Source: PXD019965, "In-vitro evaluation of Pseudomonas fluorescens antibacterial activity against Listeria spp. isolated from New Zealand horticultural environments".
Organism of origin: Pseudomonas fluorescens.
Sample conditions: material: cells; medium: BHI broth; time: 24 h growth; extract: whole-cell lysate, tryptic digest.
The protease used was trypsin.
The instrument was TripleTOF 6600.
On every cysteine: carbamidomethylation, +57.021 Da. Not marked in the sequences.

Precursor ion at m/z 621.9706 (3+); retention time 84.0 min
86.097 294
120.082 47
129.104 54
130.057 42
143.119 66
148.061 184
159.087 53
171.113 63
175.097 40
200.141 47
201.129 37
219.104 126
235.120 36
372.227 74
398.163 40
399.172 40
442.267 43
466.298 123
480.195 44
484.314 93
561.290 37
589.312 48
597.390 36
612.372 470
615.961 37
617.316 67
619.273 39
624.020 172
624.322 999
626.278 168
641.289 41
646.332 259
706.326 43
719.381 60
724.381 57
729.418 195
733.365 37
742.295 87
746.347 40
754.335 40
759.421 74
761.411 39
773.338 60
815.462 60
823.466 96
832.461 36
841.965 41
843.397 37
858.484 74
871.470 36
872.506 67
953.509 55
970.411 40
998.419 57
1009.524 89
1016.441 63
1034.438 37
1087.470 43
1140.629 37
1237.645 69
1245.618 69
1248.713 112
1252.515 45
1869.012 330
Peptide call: AVISLQPGQDLDFSSSAE
Assignment confidence: 98%
Chemical formula: C80H126N20O31 | Precursor error: +0.1 ppm | Explained intensity: 32% | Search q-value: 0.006 | Protein match: Large ribosomal subunit protein uL23 (rplW, Q3K5Z0) | Species: Pseudomonas fluorescens | Measured neutral mass: 1862.890 Da | Residues whose order the peaks leave open: A1-V2, I3-L5, P7-Q9, S14-A17
Annotated peaks: b6 at 612.372; imm(L/I) at 86.097; y1 at 148.061; int(PGQDLD) at 626.278; b5-18 at 466.298; b5 at 484.314; b10 at 1009.524; y7 at 742.295; b12 at 1237.645; a2 at 143.119; b2 at 171.113; imm(F) at 120.082; y12 at 1252.515; y5 at 480.195; int(ISLQ) at 442.267; y9 at 970.411; p-18^3 at 615.961